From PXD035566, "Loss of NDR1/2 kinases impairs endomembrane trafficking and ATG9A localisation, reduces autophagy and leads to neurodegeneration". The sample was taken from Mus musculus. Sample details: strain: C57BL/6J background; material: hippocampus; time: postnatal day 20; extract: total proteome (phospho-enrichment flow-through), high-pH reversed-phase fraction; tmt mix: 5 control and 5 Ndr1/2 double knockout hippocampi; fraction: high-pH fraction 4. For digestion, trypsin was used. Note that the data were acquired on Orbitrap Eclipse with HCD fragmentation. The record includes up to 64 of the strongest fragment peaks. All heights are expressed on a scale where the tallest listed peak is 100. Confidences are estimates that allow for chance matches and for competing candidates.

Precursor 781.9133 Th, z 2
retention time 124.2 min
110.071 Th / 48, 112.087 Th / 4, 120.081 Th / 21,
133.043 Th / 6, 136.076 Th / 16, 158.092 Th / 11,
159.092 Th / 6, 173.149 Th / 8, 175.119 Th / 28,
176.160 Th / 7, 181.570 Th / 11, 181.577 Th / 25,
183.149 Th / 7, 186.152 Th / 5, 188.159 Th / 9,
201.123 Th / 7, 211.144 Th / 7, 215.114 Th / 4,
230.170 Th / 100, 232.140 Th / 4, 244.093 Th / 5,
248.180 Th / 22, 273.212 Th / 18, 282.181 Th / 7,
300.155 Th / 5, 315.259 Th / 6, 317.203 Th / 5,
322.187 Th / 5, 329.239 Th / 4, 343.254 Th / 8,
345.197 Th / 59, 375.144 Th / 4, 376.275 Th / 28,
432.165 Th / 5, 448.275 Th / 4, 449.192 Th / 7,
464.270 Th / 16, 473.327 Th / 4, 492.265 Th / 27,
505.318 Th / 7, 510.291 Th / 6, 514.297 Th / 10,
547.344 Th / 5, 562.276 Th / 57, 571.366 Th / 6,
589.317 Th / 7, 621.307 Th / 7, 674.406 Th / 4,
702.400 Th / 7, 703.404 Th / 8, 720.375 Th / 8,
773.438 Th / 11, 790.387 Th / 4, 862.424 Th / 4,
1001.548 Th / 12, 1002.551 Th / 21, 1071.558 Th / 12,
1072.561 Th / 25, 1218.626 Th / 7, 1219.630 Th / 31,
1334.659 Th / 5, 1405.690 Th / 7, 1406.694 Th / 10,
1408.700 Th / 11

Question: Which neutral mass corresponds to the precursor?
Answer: The calculation (m/z − 1.00728) × 2 returns 1561.812 Da.

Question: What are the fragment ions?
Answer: 112.087 = Imm-R-NH3; 120.081 = Imm-F; 133.043 = Imm-C(cam); 158.092 = y1-NH3; 175.119 = y1; 215.114 = y2-NH3; 230.170 = tag ion; 232.140 = y2; 282.181 = internal PLA; 300.155 = internal ALD; 317.203 = a1; 345.197 = b1; 375.144 = y3-NH3; 432.165 = y4-NH3; 449.192 = y4; 464.270 = a2; 492.265 = b2; 510.291 = internal PLALD; 562.276 = y5; 589.317 = b3; 674.406 = a4; 702.400 = b4; 773.438 = b5; 790.387 = y7; 1001.548 = b7; 1071.558 = y10; 1218.626 = y11

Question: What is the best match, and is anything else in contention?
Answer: [+229.1629]-DFPLALDIGC[+57.0215]GR (confidence 0.99)

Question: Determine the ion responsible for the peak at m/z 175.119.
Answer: Peak m/z 175.119 -> y1: the last residue (R), charge 1+.

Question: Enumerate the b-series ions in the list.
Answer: b1, b2, b3, b4, b5 and b7.

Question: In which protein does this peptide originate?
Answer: Arginine-hydroxylase NDUFAF5, mitochondrial (Ndufaf5, A2APY7), residues 89 to 100.

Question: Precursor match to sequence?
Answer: Referenced to the computed m/z of 781.9136, the error is -0.3 ppm.